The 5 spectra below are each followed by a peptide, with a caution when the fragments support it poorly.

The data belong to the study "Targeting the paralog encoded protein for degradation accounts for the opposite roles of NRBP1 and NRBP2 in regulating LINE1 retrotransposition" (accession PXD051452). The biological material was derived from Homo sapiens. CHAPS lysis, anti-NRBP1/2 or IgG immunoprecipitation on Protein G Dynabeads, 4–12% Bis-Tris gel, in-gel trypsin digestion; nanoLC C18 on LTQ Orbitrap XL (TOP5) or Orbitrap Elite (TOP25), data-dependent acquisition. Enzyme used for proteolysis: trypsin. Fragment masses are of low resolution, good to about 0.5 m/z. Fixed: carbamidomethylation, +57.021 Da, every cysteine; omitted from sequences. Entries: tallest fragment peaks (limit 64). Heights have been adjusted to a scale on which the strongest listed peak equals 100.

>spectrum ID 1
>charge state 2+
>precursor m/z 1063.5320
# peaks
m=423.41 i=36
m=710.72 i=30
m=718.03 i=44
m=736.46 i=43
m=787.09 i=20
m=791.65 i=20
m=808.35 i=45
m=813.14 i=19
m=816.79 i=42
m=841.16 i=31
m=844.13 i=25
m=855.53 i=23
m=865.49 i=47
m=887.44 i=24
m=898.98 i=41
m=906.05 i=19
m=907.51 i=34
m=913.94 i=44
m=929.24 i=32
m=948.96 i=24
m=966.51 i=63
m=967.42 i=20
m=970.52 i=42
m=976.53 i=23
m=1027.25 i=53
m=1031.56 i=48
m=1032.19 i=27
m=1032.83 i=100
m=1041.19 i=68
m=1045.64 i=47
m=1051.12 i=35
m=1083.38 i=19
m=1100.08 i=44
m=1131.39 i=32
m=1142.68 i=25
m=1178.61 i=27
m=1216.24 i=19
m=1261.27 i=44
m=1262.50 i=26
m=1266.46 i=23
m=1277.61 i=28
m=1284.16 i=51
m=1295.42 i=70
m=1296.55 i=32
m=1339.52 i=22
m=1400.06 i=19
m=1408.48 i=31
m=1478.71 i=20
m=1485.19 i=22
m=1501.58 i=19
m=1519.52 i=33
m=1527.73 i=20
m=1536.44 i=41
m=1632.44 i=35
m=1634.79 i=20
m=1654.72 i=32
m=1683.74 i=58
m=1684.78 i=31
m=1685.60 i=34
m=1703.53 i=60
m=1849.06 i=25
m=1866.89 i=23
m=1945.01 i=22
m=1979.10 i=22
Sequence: no peptide assigned

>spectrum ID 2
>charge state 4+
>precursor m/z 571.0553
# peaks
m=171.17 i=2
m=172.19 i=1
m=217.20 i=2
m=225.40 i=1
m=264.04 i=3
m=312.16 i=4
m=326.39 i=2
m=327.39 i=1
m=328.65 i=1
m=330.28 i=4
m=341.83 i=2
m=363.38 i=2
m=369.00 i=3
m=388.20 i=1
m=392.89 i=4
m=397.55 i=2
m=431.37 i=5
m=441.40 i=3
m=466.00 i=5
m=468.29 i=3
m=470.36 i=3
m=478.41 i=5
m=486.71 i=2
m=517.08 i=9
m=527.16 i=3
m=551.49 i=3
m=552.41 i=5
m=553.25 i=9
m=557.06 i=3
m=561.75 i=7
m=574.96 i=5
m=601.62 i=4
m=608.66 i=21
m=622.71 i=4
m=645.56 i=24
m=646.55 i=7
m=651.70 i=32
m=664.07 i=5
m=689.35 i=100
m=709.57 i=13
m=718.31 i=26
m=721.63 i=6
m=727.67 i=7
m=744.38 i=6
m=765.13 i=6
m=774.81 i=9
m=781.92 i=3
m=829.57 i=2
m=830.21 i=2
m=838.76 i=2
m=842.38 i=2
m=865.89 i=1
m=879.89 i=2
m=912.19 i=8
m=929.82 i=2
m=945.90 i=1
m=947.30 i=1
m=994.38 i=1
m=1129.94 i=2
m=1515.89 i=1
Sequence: TDLEM(+15.99)QIE(+14.02)GLKEELAYLKK
How sure: 65%
Alternative assignments: TDLEM(+15.99)QIEGLKE(+14.02)ELAYLKK, 10%; TDLEM(+15.99)QIEGLKEE(+14.02)LAYLKK, 10%; none of these, 15%
Assigned peaks, assuming the first:
b2	217.20
b3	330.28
y13(3+)	517.08
y4	551.49
y9-H2O(2+)	552.41
y9-NH3(2+) or y14-H2O(3+)	553.25
y15(3+)	608.66
y16(3+)	651.70
y17(3+)	689.35
b12(2+)	709.57
y12(2+) or y6-NH3	718.31
y18(3+)	727.67
y13(2+)	774.81
y15(2+)	912.19

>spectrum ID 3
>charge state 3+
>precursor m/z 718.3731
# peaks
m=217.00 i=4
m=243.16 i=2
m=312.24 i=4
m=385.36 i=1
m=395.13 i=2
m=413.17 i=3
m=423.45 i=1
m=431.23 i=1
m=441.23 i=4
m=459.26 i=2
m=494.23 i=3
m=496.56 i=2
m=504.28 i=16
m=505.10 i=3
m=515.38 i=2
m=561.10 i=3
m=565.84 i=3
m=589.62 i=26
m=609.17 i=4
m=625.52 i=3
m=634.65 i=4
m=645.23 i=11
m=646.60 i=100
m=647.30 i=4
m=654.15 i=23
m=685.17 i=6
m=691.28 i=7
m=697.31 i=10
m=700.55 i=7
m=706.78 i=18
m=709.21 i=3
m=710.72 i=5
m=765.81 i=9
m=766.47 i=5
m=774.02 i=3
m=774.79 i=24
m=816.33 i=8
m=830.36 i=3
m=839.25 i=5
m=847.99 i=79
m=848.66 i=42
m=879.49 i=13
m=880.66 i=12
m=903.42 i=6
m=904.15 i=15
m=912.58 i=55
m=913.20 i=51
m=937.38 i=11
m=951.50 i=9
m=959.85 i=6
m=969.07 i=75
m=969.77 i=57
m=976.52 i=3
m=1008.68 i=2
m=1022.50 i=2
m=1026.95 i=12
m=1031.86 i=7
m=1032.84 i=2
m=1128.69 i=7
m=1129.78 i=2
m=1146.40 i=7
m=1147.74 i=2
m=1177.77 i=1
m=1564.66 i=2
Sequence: TDLEM(+15.99)QIEGLKE(+14.02)ELAYLK
How sure: 65%
Alternative assignments: TDLEM(+15.99)QIEGLKEE(+14.02)LAYLK, 20%
Assigned peaks, assuming the first:
b2	217.00
y2-NH3	243.16
b3-H2O	312.24
b4-H2O	441.23
b4	459.26
y4	494.23
y8(2+)	504.28
y9(2+)	561.10
y10(2+)	589.62
y11-H2O(2+) or y11-NH3(2+)	645.23
y16(3+)	646.60
y11(2+)	654.15
b12-H2O(2+)	700.55
b12(2+)	709.21
y12(2+)	710.72
b13(2+)	774.02
y13(2+)	774.79
y14(2+)	847.99
y7	879.49
y15(2+)	912.58
y16(2+)	969.07
b8	976.52
y17(2+)	1026.95
b10	1146.40
y10	1177.77

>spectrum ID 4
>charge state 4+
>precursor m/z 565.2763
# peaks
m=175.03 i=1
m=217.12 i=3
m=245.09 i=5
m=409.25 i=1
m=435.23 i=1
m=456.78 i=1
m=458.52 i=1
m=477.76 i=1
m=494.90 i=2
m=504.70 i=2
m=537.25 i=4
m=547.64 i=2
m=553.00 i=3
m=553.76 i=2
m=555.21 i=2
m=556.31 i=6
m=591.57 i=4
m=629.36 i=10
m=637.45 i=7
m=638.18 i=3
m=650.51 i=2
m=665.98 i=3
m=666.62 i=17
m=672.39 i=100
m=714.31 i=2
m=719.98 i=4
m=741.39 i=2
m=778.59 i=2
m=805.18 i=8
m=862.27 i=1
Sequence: TE(+14.02)ELNREVAGHTEQLQM(+15.99)SR
How sure: 70%
Alternative assignments: TEE(+14.02)LNREVAGHTEQLQM(+15.99)SR, 10%; TEELNRE(+14.02)VAGHTEQLQM(+15.99)SR, 10%; none of these, 10%
Assigned peaks, assuming the first:
a2	217.12
y4	537.25
y15(3+)	591.57
y16(3+)	629.36
y11(2+)	637.45
y5	650.51
b17(3+) or y17-NH3(3+)	666.62
y17(3+)	672.39
y18(3+)	719.98
b14(2+)	805.18

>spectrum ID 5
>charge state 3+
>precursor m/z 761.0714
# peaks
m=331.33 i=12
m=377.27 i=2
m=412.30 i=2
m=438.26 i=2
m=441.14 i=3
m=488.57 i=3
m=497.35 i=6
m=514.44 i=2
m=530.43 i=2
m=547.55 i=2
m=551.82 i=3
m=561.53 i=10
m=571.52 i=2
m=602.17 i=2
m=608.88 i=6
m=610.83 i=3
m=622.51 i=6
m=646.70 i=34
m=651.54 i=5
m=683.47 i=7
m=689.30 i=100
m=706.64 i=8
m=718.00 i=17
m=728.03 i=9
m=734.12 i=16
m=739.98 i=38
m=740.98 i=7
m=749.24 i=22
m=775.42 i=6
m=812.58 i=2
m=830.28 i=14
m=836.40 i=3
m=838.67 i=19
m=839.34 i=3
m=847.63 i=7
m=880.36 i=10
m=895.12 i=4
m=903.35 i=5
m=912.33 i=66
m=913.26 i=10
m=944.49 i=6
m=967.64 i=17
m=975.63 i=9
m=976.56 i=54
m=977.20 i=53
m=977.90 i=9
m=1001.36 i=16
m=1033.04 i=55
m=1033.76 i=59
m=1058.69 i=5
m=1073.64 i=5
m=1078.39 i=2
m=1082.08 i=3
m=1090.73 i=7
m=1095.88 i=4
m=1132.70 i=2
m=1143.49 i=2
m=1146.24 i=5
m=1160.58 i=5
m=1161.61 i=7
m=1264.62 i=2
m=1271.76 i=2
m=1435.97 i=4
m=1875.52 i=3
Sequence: TDLEM(+15.99)QIE(+14.02)GLKEELAYLKK
How sure: 90%
Molecular formula: C101H169N23O34S
Assigned peaks:
b4-H2O	441.14
y8(2+)	497.35
y9(2+)	561.53
y5	622.51
y11(2+)	646.70
y16(3+)	651.54
y17(3+)	689.30
y12(2+)	718.00
b6	734.12
b14(2+) or b7-NH3	830.28
y14(2+)	838.67
y15(2+)	912.33
y16-H2O(2+)	967.64
y8-H2O	975.63
y16(2+)	976.56
y17(2+)	1033.04
y18(2+)	1090.73
b10-NH3	1143.49
b10	1160.58